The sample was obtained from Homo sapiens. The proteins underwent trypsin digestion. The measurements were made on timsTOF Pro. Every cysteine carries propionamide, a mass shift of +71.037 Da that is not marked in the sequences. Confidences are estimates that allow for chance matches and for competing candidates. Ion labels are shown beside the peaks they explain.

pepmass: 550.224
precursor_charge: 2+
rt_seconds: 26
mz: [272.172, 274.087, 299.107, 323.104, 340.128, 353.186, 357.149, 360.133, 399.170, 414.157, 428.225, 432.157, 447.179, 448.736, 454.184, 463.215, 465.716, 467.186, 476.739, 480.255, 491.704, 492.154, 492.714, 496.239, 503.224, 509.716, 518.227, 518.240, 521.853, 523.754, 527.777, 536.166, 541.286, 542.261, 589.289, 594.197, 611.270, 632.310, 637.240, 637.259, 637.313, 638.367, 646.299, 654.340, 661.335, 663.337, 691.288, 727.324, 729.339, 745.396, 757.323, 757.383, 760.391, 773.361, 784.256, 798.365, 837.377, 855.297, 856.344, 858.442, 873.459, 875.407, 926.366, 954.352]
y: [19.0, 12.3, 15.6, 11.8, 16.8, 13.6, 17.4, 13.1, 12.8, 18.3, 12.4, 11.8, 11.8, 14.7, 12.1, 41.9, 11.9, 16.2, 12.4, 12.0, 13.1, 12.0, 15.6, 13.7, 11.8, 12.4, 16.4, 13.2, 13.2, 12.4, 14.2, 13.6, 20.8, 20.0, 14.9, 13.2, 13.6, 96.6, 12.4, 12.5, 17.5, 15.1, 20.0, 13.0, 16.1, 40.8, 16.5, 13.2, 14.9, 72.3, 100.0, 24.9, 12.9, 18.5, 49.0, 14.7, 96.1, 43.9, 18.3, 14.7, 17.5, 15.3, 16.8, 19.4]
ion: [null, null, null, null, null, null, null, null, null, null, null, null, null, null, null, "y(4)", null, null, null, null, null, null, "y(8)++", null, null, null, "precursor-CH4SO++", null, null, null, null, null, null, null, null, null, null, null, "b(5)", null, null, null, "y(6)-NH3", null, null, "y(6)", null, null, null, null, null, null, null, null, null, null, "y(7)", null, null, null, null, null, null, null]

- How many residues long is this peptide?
  Length: 9 residues.

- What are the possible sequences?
  1. DM[Oxidation]CLSDSNK, 0.95

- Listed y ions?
  y4, y6, y7 and y8.

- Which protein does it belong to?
  Synaptic vesicle glycoprotein 2A (SV2A, Q7L0J3), residues 196 to 204.